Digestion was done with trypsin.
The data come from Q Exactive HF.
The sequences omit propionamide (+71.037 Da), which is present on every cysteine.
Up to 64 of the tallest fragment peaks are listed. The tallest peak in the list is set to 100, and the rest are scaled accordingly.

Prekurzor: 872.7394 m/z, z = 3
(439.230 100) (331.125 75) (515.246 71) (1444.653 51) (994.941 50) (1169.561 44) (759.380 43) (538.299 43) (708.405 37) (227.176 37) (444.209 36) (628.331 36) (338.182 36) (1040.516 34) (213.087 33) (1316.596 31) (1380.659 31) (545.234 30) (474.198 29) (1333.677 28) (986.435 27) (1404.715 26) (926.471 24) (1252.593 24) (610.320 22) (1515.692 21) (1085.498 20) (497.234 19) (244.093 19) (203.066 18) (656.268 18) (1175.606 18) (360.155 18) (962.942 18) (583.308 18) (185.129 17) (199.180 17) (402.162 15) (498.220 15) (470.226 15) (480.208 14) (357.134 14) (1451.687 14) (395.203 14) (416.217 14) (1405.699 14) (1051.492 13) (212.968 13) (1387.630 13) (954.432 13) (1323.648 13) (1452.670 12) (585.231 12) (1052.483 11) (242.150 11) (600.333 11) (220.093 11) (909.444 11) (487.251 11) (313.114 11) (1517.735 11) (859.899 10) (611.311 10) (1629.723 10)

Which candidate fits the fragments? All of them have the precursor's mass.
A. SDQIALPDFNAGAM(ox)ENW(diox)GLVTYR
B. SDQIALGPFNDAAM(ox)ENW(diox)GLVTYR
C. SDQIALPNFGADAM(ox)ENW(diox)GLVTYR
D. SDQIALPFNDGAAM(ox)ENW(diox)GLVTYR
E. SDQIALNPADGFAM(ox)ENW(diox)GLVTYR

The answer is A.

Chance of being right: 0.90
Peak annotations: {"439.230": "y(3)", "331.125": "b(3)", "515.246": "b(5)", "1444.653": "y(12)", "994.941": "y(17)^2+", "1169.561": "y(9)", "538.299": "y(4)", "708.405": "y(6)", "444.209": "b(4)", "628.331": "b(6)", "338.182": "y(2)", "1040.516": "y(8)", "213.087": "int PD", "1316.596": "y(10)", "1380.659": "y(12)-CH4SO", "545.234": "int PDFNA", "474.198": "int PDFN", "986.435": "y(17)-NH3^2+", "926.471": "y(7)", "1252.593": "y(10)-CH4SO", "610.320": "b(6)-H2O", "1515.692": "y(13)", "497.234": "b(5)-H2O", "244.093": "int DQ", "203.066": "b(2)", "360.155": "int PDF", "962.942": "y(17)-CH4SO^2+", "185.129": "int IA", "498.220": "b(5)-NH3", "1451.687": "y(13)-CH4SO", "416.217": "a(4)", "1051.492": "y(18)^2+", "1387.630": "y(11)", "242.150": "int QI", "600.333": "a(6)", "909.444": "y(7)-NH3", "487.251": "a(5)", "313.114": "b(3)-H2O", "1629.723": "y(14)"}